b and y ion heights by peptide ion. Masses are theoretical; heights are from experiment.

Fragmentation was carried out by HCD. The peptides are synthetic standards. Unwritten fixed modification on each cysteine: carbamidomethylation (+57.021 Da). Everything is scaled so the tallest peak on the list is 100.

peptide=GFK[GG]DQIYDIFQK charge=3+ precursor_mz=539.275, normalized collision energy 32
147.113;7 [y1],
205.097;6 [b2],
268.166;2 [y4²⁺],
275.171;15 [y2],
345.664;4 [b5²⁺],
407.211;8 [y6²⁺],
422.240;34 [y3],
447.235;22 [b3],
535.324;32 [y4],
562.262;9 [b4],
650.351;64 [y5],
690.321;47 [b5],
706.364;3 [y10²⁺],
803.405;20 [b6],
813.414;100 [y6],
926.498;9 [y7],
1081.495;3 [b8]

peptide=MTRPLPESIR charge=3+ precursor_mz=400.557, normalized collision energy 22
175.119;4 [y1],
233.095;2 [b2],
243.628;2 [b4²⁺],
288.203;2 [y2],
300.170;17 [b5²⁺],
301.169;67 [y5²⁺],
348.697;9 [b6²⁺],
375.235;27 [y3],
389.197;5 [b3],
406.237;1 [y7²⁺],
413.218;3 [b7²⁺],
484.288;22 [y8²⁺],
504.278;31 [y4],
534.812;100 [y9²⁺],
599.333;59 [b5],
601.330;51 [y5],
811.467;1 [y7]

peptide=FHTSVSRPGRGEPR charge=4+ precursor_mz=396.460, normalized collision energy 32
175.119;7 [y1],
272.172;30 [y2],
285.135;20 [b2],
384.709;9 [y7²⁺],
399.886;14 [y11³⁺],
433.569;100 [y12³⁺],
458.236;2 [y4],
479.255;17 [y13³⁺],
506.276;2 [y9²⁺],
555.810;2 [y10²⁺],
599.326;4 [y11²⁺],
649.850;3 [y12²⁺]

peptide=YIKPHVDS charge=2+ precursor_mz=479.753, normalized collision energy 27
106.050;2 [y1],
221.077;17 [y2],
277.155;25 [b2],
320.145;4 [y3],
320.184;11 [b5²⁺],
341.680;4 [y6²⁺],
369.719;13 [b6²⁺],
398.222;8 [y7²⁺],
427.232;41 [b7²⁺],
457.204;20 [y4],
554.257;45 [y5],
639.361;25 [b5],
682.352;100 [y6],
738.430;11 [b6],
795.436;21 [y7]

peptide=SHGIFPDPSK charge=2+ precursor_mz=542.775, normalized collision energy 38
147.113;19 [y1],
225.098;65 [b2],
234.145;26 [y2],
282.120;39 [b3],
331.198;100 [y3],
395.204;20 [b4],
446.225;4 [y4],
499.259;5 [y9²⁺],
542.272;30 [b5],
543.277;38 [y5],
690.346;15 [y6],
754.352;11 [b7],
803.430;4 [y7],
860.451;28 [y8]

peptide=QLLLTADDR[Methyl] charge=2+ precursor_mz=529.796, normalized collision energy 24
189.135;5 [y1],
242.150;30 [b2],
304.162;15 [y2],
352.682;7 [y6²⁺],
355.234;25 [b3],
409.224;4 [y7²⁺],
419.188;11 [y3],
468.318;6 [b4],
490.226;38 [y4],
569.366;2 [b5],
591.273;100 [y5],
704.357;61 [y6],
817.441;62 [y7],
930.525;4 [y8]

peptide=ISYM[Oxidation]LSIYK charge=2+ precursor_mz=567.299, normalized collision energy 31
147.113;16 [y1],
201.123;31 [b2],
310.176;26 [y2],
364.187;4 [b3],
385.709;4 [y6²⁺],
423.260;8 [y3],
467.241;20 [y7²⁺],
510.292;27 [y4],
510.757;5 [y8²⁺],
511.222;11 [b4],
623.376;38 [y5],
711.338;1 [b6],
770.412;40 [y6],
933.475;50 [y7],
1020.507;100 [y8]

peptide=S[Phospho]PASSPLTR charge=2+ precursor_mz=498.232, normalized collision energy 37
175.119;12 [y1],
243.655;2 [y4²⁺],
265.058;4 [b2],
276.167;2 [y2],
336.096;3 [b3],
389.251;2 [y3],
414.732;4 [y8²⁺],
486.303;27 [y4],
573.336;18 [y5],
660.367;100 [y6],
731.405;31 [y7],
828.457;3 [y8]

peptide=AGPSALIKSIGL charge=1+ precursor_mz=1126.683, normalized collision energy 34
189.123;2 [y2],
226.119;4 [b3],
302.207;3 [y3],
313.151;8 [b4],
384.188;45 [b5],
497.272;100 [b6],
517.334;40 [y5],
610.356;35 [b7],
630.419;13 [y6],
738.451;6 [b8],
743.503;3 [y7],
825.483;38 [b9],
938.567;12 [b10],
995.588;3 [b11]

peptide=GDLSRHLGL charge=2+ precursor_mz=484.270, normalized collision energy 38
132.102;19 [y1],
173.056;15 [b2],
189.123;29 [y2],
286.140;5 [b3],
302.207;4 [y3],
333.670;25 [b6²⁺],
341.703;9 [y6²⁺],
373.172;5 [b4],
390.212;9 [b7²⁺],
398.245;11 [y7²⁺],
418.722;6 [b8²⁺],
439.266;12 [y4],
455.759;3 [y8²⁺],
529.273;96 [b5],
595.367;16 [y5],
666.332;100 [b6],
682.399;91 [y6],
779.416;4 [b7],
795.484;27 [y7],
836.437;5 [b8]

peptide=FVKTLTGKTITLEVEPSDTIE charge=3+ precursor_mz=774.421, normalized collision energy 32
148.060;100 [y1],
247.144;31 [b2],
261.145;85 [y2],
362.192;7 [y3],
375.239;11 [b3],
476.287;14 [b4],
545.337;13 [b10²⁺],
589.371;30 [b5],
595.861;12 [b11²⁺],
652.403;19 [b12²⁺],
661.304;33 [y6],
690.419;29 [b6],
716.924;68 [b13²⁺],
766.458;61 [b14²⁺],
830.980;93 [b15²⁺],
875.535;16 [b8],
923.022;6 [b17²⁺],
976.583;11 [b9],
980.536;19 [b18²⁺],
1031.059;9 [b19²⁺],
1089.667;16 [b10],
1190.714;12 [b11],
1303.798;22 [b12],
1432.841;16 [b13],
1531.909;23 [b14],
1660.952;52 [b15]

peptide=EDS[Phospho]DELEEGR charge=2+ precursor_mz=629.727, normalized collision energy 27
175.119;6 [y1],
232.140;39 [y2],
245.077;6 [b2],
361.183;56 [y3],
490.226;100 [y4],
603.310;79 [y5],
656.145;3 [b5],
732.352;19 [y6],
847.379;11 [y7],
1014.378;7 [y8]

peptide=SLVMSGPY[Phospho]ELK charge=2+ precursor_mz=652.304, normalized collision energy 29
147.113;6 [y1],
201.123;81 [b2],
260.197;5 [y2],
300.192;49 [b3],
389.239;2 [y3],
393.675;1 [y6²⁺],
431.232;3 [b4],
437.191;7 [y7²⁺],
502.712;10 [y8²⁺],
518.264;1 [b5],
552.246;5 [y9²⁺],
632.269;5 [y4],
729.322;17 [y5],
786.343;52 [y6],
873.375;100 [y7],
1004.416;90 [y8],
1103.484;36 [y9]